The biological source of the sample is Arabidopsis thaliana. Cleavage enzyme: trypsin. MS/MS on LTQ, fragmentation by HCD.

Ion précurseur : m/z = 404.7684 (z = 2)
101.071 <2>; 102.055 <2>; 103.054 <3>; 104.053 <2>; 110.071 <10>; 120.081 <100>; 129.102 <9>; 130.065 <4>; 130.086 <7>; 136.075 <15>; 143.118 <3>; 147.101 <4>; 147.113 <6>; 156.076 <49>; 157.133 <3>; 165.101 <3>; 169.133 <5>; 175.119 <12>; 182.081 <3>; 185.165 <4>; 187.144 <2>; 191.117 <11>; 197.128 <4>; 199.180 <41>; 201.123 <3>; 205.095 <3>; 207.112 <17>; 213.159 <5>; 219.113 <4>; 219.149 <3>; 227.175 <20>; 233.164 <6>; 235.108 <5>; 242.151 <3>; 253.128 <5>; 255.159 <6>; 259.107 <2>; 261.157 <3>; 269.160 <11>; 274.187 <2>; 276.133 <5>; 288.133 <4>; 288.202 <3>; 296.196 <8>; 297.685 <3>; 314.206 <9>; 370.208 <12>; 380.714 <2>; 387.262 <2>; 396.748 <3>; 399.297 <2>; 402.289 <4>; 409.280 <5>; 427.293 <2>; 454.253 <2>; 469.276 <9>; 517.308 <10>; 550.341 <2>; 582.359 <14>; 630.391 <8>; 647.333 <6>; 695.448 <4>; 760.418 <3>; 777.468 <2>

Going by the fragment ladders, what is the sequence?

At charge 2+, a precursor m/z of 404.7684 gives a neutral mass of 807.522 Da.

y fragments, read from the C-terminus, starting with one water and one proton (19.018):
y1 156.076: +137.058 = H
y2 269.160: +113.084 = L/I
y3 370.208: +101.048 = T
y4 469.276: +99.068 = V
y5 582.359: +113.083 = L/I
y6 695.448: +113.089 = L/I
Between the last y ion and the whole peptide (MH+): 113.08 = L/I

The matching sequence is ILLVTIH, which has a calculated mass of 807.522 Da. Caveat: nothing in these steps tells L from I.

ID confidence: 0.99
Peak assignments:
110.071  imm H
156.076  y1
199.180  a2
227.175  b2
269.160  y2
296.196  int. LVT-H2O
314.206  int. LVT
370.208  y3
427.293  int. LLVT
469.276  y4
582.359  y5
695.448  y6